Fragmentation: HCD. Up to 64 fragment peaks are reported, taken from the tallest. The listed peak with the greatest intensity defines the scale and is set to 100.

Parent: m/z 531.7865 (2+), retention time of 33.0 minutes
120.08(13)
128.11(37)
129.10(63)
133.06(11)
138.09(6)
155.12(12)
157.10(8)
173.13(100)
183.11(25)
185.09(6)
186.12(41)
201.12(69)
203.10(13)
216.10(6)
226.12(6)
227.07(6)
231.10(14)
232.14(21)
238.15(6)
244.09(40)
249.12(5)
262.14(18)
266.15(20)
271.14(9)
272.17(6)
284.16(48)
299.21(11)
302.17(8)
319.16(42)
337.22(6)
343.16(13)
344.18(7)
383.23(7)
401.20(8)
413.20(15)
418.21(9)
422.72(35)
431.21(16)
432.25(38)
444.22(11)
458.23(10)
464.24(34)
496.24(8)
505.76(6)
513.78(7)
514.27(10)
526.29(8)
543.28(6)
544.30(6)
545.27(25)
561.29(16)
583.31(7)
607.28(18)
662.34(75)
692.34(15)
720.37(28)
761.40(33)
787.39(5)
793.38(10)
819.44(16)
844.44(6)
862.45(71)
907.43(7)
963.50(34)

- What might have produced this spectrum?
  1. VTTVTEIGKD, 0.99

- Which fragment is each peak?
  a2 (173.13); b2-H2O (183.11); internal TT-H2O (185.09); internal GK (186.12); b2 (201.12); internal TT (203.10); internal TE (231.10); y2 (262.14); b3-H2O (284.16); internal IGK (299.21); b3 (302.17); y3 (319.16); internal TEI (344.18); b4-H2O (383.23); internal TEIG (401.20); y8-H2O²⁺ (422.72); internal TVTE (431.21); y4 (432.25); y5-H2O (543.28); y5 (561.29); y6 (662.34); y7 (761.40); y8-H2O (844.44); y8 (862.45); y9 (963.50)

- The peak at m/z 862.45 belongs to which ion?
  m/z 862.45 is identified as y8, representing the last 8 residues (TVTEIGKD), charge 1+.

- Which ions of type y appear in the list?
  y2, y3, y4, y5, y6, y7, y8 and y9.

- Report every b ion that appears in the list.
  b2 and b3.